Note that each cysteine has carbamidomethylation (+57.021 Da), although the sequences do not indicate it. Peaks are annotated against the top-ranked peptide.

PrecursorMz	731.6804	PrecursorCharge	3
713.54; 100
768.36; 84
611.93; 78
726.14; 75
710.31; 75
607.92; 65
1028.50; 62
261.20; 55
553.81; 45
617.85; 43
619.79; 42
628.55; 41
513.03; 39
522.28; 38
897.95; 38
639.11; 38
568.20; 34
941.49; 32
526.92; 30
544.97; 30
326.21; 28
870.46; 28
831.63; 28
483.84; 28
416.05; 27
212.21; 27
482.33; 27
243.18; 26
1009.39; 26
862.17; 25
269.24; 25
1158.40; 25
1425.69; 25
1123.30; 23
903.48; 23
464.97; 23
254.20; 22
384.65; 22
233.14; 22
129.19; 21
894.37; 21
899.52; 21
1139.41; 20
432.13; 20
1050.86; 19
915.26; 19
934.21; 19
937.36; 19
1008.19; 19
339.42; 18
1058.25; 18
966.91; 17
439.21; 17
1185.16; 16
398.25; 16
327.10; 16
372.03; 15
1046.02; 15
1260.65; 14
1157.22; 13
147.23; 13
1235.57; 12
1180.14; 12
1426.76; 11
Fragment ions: no assignments
ID: none found

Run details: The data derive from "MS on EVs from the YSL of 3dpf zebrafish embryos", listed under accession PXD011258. organism=Danio rerio. Experimental condition: material: extracellular vesicles. The digest was prepared with trypsin. Instrument and fragmentation method: LTQ Orbitrap, HCD. Low-resolution MS/MS; allow 0.5 m/z on fragment masses.